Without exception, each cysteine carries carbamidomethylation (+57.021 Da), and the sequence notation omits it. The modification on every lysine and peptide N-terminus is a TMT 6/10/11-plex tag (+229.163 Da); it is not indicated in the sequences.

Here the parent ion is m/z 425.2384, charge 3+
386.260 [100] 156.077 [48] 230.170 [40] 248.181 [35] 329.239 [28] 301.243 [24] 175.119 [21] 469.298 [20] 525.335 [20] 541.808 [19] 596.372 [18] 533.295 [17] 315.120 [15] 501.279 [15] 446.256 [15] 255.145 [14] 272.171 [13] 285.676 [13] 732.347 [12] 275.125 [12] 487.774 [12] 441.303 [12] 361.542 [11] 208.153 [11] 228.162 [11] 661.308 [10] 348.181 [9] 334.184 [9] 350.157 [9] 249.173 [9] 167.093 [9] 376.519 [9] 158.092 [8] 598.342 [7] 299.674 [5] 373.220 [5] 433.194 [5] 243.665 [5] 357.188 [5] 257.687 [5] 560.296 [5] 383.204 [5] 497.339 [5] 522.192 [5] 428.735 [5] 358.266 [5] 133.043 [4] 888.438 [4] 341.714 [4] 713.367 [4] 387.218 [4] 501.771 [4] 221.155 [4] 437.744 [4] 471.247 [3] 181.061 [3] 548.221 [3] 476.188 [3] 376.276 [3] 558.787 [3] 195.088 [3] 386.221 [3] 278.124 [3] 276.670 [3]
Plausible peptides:
1. RGVACTQPR [0.99]
Modifications: only the fixed ones; Monoisotopic mass: 1272.6924 Da; Precursor error: +0.8 ppm; Intensity explained: 26%; Cleavages seen: 7 of 8; Protein: ATP-dependent RNA helicase DHX15 (DHX15, O43143); Position in protein: 186-194
Identified fragments:
386.260 [100](unknown) 156.077 [48](unknown) 230.170 [40](cleaved tag) 248.181 [35](unknown) 329.239 [28](unknown) 301.243 [24](unknown) 175.119 [21](y1) 469.298 [20](unknown) 525.335 [20](b3-NH3) 541.808 [19](unknown) 596.372 [18](b4-NH3) 533.295 [17](unknown) 315.120 [15](unknown) 501.279 [15](y4) 446.256 [15](unknown) 255.145 [14](y2-NH3) 272.171 [13](y2) 285.676 [13](unknown) 732.347 [12](y6) 275.125 [12](unknown) 487.774 [12](unknown) 441.303 [12](unknown) 361.542 [11](unknown) 208.153 [11](unknown) 228.162 [11](unknown) 661.308 [10](y5) 348.181 [9](unknown) 334.184 [9](unknown) 350.157 [9](unknown) 249.173 [9](unknown) 167.093 [9](unknown) 376.519 [9](unknown) 158.092 [8](y1-NH3) 598.342 [7](unknown) 299.674 [5](unknown) 373.220 [5](unknown) 433.194 [5](unknown) 243.665 [5](unknown) 357.188 [5](unknown) 257.687 [5](unknown) 560.296 [5](unknown) 383.204 [5](y3-NH3) 497.339 [5](unknown) 522.192 [5](unknown) 428.735 [5](b6-H2O 2+) 358.266 [5](unknown) 133.043 [4](immonium C(cam)) 888.438 [4](y8) 341.714 [4](unknown) 713.367 [4](unknown) 387.218 [4](b5 2+) 501.771 [4](b7 2+) 221.155 [4](unknown) 437.744 [4](b6 2+) 471.247 [3](unknown) 181.061 [3](unknown) 548.221 [3](unknown) 476.188 [3](unknown) 376.276 [3](unknown) 558.787 [3](unknown) 195.088 [3](unknown) 386.221 [3](unknown) 278.124 [3](unknown) 276.670 [3](unknown)

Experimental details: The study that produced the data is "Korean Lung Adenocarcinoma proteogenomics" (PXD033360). Species: Homo sapiens. Sample conditions: material: lung tissue; clinical group: never-smoker lung adenocarcinoma without EGFR or ALK alteration; extract: tryptic peptides, high-pH reversed-phase fraction, global proteome; fraction: 7. The digestion used trypsin. Data were collected with HCD fragmentation on Q Exactive.